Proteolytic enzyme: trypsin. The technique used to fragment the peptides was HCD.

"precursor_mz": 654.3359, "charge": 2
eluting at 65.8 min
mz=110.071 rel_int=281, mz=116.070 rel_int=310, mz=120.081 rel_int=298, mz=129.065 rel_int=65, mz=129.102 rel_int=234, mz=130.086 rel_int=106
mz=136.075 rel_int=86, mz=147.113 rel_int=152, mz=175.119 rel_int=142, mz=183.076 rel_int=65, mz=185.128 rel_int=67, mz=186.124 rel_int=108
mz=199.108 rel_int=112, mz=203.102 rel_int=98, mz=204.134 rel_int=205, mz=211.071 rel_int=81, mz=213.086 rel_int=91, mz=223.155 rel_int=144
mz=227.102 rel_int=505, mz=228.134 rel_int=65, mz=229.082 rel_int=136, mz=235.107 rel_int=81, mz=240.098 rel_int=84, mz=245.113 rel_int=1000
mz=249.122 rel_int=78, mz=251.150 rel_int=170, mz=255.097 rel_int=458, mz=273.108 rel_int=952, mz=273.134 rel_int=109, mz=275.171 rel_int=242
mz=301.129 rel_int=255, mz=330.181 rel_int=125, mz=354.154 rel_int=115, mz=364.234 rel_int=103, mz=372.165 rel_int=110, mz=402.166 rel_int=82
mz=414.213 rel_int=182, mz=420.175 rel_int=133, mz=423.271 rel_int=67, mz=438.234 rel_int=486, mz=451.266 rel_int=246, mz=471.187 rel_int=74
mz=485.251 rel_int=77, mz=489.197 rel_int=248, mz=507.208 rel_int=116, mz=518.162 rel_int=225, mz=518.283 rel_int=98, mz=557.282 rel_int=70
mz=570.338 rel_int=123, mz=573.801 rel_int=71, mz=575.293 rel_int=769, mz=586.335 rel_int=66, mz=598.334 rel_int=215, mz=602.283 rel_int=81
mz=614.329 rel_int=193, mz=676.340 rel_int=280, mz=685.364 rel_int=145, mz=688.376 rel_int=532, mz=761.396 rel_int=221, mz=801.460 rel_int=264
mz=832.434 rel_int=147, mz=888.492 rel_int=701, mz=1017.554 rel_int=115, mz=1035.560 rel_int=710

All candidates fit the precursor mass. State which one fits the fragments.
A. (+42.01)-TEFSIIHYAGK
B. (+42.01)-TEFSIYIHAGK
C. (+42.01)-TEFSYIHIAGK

It is A, (+42.01)-TEFSIIHYAGK. The matched b and y ions number 13 for A, 11 for B and 10 for C.

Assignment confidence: almost certain
What each peak is: 110.071: H immonium; 116.070: a1; 120.081: F immonium; 129.065: internal-AG; 129.102: y1-H2O; 130.086: y1-NH3; 136.075: Y immonium; 147.113: y1; 186.124: y2-H2O; 204.134: y2; 223.155: internal-IH-CO; 235.107: internal-FS; 245.113: a2; 251.150: internal-IH; 255.097: b2-H2O; 273.108: b2; 273.134: internal-HY-CO; 275.171: y3; 301.129: internal-HY; 364.234: internal-IIH; 372.165: internal-HYA; 402.166: b3-H2O; 414.213: internal-IHY; 420.175: b3; 438.234: y4; 451.266: internal-SIIH; 485.251: internal-IHYA; 489.197: b4-H2O; 507.208: b4; 518.283: y9++; 573.801: y10-H2O++; 575.293: y5; 602.283: b5-H2O; 688.376: y6; 801.460: y7; 888.492: y8; 1017.554: y9-H2O; 1035.560: y9